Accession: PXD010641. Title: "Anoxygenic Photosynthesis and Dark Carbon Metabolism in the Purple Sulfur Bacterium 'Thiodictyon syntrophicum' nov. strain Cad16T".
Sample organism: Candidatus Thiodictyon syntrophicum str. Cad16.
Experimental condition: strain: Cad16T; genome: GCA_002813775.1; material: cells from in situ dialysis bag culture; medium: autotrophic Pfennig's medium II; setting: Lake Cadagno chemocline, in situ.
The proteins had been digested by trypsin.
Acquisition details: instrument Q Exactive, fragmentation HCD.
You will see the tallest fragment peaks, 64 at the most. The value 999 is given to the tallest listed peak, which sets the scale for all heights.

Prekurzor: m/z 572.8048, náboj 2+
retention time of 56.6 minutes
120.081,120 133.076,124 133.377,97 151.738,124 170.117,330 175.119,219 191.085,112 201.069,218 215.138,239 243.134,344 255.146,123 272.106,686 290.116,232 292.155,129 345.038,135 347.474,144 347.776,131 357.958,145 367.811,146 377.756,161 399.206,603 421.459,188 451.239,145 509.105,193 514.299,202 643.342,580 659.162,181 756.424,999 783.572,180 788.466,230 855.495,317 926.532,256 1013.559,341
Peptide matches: {"MSAVLEEIPR": 0.99}
Elemental formula: C49H85N13O16S | Calculated mass: 1143.5958 Da | Mass error: -0.7 ppm | Intensity explained: 58% | Backbone bonds with an ion: 7 of 9 | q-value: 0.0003 | Protein match: Oxaloacetate decarboxylase subunit alpha (THSYN_19975, A0A2K8UBM7) | Protein positions: 317-326 | Organism: Candidatus Thiodictyon | Observed mass: 1143.595 Da
Matched peaks: 175.12 [y1] | 191.09 [a2] | 201.07 [b2-H2O] | 215.14 [int(LE-CO)] | 243.13 [int(LE)] | 255.15 [y2-NH3] | 272.11 [b3-H2O] | 290.12 [b3] | 514.30 [y4] | 643.34 [y5] | 756.42 [y6] | 855.50 [y7] | 926.53 [y8] | 1013.56 [y9]